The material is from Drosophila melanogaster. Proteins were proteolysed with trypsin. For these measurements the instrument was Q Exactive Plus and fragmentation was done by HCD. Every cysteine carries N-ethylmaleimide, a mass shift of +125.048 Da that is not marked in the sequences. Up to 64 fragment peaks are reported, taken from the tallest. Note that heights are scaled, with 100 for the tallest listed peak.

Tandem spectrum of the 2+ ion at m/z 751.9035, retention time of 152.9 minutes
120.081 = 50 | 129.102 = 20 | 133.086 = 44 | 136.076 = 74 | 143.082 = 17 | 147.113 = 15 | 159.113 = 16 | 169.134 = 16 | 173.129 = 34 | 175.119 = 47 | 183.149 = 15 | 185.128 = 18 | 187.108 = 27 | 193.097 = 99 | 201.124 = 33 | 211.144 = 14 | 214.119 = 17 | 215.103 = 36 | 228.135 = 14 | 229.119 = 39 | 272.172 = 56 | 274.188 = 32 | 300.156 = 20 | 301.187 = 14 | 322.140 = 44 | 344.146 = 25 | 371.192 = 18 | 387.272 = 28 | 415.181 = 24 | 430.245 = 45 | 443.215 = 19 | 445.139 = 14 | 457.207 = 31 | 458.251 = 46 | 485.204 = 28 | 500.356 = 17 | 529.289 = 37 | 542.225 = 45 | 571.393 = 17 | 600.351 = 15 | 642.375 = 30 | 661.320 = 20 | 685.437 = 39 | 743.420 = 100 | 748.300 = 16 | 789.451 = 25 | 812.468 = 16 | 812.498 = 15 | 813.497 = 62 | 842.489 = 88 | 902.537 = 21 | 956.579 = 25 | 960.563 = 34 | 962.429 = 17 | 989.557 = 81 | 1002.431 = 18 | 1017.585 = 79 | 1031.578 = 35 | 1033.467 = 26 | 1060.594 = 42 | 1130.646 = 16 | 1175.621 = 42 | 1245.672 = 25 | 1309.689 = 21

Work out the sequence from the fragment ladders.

The neutral mass is 1501.792 Da for the 2+ precursor at m/z 751.9035.

y-ion ladder, read starting at the C-terminus, from H2O plus a proton (19.018):
y1 175.119: +156.101 = R
y2 272.172: +97.053 = P
y3 458.251: +186.079 = W
y4 529.289: +71.038 = A
y5 642.375: +113.086 = L/I
y6 743.420: +101.045 = T
y7 842.489: +99.069 = V
y8 989.557: +147.068 = F
y9 1060.594: +71.037 = A
y10 1175.621: +115.027 = D
Gap from the last y ion to MH+: 327.18 = an open gap

b series, read from the N-terminus, starting from a proton (1.007):
b2 215.103: +214.096 = tentatively D + V, order unknown
b4 443.215: +228.112 = tentatively D + L/I, or E + V, or M + P, order unknown
b6 661.320: +218.105 = tentatively A + F, order unknown

Joining the ladders at b 215.103 and y 1175.621: 113.08 = L/I

Putting the steps together: [gap 214.096]LDAFVTLAWPR. This is not a full sequence. I and L are not distinguished.

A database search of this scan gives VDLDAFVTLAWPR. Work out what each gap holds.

214.096 Da is VD, whose residues add up to 214.095.
Peptide mass: 1501.793 Da (calculated).

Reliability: high, 99%
Fragment ions: 743.420 y6; 842.489 y7; 989.557 y8; 272.172 y2; 120.081 imm. F; 175.119 y1; 458.251 y3; 1175.621 y10; 1060.594 y9; 529.289 y4; 215.103 b2; 642.375 y5; 187.108 a2; 344.146 int(DLD); 415.181 int(DLDA); 300.156 int(LDA); 661.320 b6; 443.215 b4